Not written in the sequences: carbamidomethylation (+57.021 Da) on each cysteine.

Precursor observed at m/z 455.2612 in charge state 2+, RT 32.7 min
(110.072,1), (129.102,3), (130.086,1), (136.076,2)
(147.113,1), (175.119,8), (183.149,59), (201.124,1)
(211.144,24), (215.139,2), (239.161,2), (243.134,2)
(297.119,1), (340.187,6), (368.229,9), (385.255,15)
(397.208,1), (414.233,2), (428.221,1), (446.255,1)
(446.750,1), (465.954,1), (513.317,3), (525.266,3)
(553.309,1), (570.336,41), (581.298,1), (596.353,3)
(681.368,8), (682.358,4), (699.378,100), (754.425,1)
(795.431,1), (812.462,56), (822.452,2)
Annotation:
y1	175.12
y3	385.26
y4	513.32
y5	570.34
y6	699.38
y7	812.46
b2	211.14
b3	340.19
b4	397.21
b5	525.27
y3-NH3	368.23
y5-NH3	553.31
y6-H2O	681.37
y6-NH3	682.36
y7-NH3	795.43
a2	183.15
precursor-H2O++	446.26
precursor-NH3++	446.75
internal LE-CO	215.14
internal LE	243.13
Peptide call: PLEGQPLR
Reliability: 99%
Modified residues: none
Calculated monoisotopic mass: 908.5080 Da
Precursor error: -0.1 ppm
Cleavages seen: 6 of 7
From protein: Putative uncharacterized protein LINC02875 (LINC02875, Q86X59)
Residues: 4-11
Organism: Homo sapiens
Observed mass: 908.508 Da

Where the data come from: Sample from Homo sapiens. Proteolysis: trypsin. MS/MS fragmentation: HCD.